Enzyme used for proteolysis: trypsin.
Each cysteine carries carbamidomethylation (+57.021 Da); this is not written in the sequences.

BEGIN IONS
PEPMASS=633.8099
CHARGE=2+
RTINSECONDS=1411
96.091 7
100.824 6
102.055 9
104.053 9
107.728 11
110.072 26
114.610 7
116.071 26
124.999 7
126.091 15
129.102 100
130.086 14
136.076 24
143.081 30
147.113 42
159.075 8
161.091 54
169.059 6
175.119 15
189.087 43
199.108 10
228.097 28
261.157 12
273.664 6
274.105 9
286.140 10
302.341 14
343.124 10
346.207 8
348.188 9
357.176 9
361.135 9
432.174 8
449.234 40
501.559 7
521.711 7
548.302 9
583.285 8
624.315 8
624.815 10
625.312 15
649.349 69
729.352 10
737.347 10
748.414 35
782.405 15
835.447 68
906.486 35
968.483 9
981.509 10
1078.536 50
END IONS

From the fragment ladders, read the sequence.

The precursor is at m/z 633.8099, its charge is 2+, and its neutral mass is 1265.605 Da.

y-ion series, C-terminus onward, starting at 19.018 (water plus a proton):
y1 147.113: +128.095 = K
y 261.157: +114.044 = a gap consistent with N, or G + G
y 348.188: +87.031 = S
y 449.234: +101.046 = T
y 548.302: +99.068 = V
y 649.349: +101.047 = T
y 748.414: +99.065 = V
y 835.447: +87.033 = S
y 906.486: +71.039 = A
y 1078.536: +172.050 = a gap that could be D + G
From the last y ion to the intact peptide (MH+): 188.08 = a gap that could be G + M, or S + T

b series from the N-terminal end, starting value H+ (1.007):
b2 189.087: +188.080 = a gap that could be G + M, or S + T
b4 361.135: +172.048 = a gap that could be D + G
b5 432.174: +71.039 = A

Reading, N- to C-terminus: {188.080}{172.048}ASVTVTS{114.044}K (unresolved stretches are given as masses).

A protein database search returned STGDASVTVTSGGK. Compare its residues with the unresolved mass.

ST accounts for the 188.080 gap (calc. 188.080).
GD accounts for the 172.048 gap (calc. 172.048).
GG accounts for the 114.044 gap (calc. 114.043).
Whole peptide: calculated 1265.610 Da, measured 1265.605.

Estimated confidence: very high, 99%
Fragment matches: 129.102 (y1-H2O), 130.086 (y1-NH3), 147.113 (y1), 159.075 (internal-TG), 161.091 (a2), 189.087 (b2), 228.097 (b3-H2O), 261.157 (y3), 274.105 (internal-TGD), 343.124 (b4-H2O), 348.188 (y4), 361.135 (b4), 432.174 (b5), 449.234 (y5), 548.302 (y6), 649.349 (y7), 748.414 (y8), 835.447 (y9), 906.486 (y10), 1078.536 (y12)